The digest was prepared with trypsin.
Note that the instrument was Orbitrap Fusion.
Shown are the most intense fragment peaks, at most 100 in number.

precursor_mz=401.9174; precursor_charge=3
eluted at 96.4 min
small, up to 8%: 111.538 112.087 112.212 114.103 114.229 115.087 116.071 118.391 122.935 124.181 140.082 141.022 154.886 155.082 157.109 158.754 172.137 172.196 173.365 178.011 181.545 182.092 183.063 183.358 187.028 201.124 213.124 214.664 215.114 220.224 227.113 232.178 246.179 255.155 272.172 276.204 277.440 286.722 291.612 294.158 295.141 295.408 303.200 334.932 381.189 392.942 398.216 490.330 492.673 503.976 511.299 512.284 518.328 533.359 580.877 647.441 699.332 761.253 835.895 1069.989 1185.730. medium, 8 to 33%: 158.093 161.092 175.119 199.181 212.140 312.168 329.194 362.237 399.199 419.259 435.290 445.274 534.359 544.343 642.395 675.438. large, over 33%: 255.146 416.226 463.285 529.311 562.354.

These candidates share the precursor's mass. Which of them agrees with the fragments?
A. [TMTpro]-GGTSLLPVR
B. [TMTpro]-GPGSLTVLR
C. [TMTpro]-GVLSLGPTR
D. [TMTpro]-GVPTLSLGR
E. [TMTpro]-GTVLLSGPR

The answer is [TMTpro]-GTVLLSGPR, option E.

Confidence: very strong, 99%
Peak identities: 112.087 R-NH3 immonium, 155.082 GP internal, 157.109 y1-H2O+, 158.093 y1-NH3+, 175.119 y1+, 201.124 TV internal, 255.146 y2-NH3+, 272.172 y2+, 312.168 y3-NH3+, 329.194 y3+, 362.237 b1+, 398.216 y4-H2O+, 399.199 y4-NH3+, 416.226 y4+, 435.290 a2+, 445.274 b2-H2O+, 463.285 b2+, 511.299 y5-H2O+, 512.284 y5-NH3+, 529.311 y5+, 534.359 a3+, 544.343 b3-H2O+, 562.354 b3+, 642.395 y6+, 647.441 a4+, 675.438 b4+